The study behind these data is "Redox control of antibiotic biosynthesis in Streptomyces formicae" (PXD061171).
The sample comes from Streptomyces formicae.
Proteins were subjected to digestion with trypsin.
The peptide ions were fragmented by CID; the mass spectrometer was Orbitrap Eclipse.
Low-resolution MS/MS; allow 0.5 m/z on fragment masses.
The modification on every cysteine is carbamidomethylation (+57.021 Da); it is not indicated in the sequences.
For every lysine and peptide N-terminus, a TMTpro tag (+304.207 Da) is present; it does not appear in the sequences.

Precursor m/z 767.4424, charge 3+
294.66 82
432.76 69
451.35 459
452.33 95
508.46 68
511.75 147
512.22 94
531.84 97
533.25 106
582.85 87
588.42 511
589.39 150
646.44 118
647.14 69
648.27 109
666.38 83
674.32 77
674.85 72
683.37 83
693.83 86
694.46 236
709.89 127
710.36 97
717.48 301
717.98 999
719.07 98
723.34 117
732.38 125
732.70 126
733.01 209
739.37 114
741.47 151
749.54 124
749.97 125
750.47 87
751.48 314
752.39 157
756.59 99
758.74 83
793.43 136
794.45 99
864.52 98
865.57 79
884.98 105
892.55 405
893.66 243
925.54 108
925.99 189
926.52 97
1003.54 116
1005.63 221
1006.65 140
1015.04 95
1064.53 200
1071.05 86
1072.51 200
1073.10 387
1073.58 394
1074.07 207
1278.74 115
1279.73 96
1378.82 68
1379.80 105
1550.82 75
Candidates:
#1 LDLFVIGTDSALYHK | high
Mods: only the fixed ones
Chemical formula: C95[13C]14H172N20[15N]4O29
Mass error: -0.8 ppm
Explained intensity: 41%
Bond coverage: 13 of 14
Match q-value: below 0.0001
Species: Streptomyces formicae
Observed mass: 2299.305 Da
Fragment assignments: 451.35 y1, 452.33 y1 M+1, 531.84 b7²⁺, 533.25 b2, 582.85 b8²⁺, 588.42 y2, 589.39 y2 M+1, 646.44 b3, 648.27 y9²⁺, 674.32 b10-H2O²⁺, 683.37 b10²⁺, 709.89 b11-H2O²⁺, 751.48 y3, 752.39 y3 M+1, 793.43 b4, 864.52 y4, 884.98 y13²⁺, 892.55 b5, 893.66 b5 M+1, 925.99 b14²⁺, 1005.63 b6, 1006.65 b6 M+1, 1278.74 b9, 1279.73 b9 M+1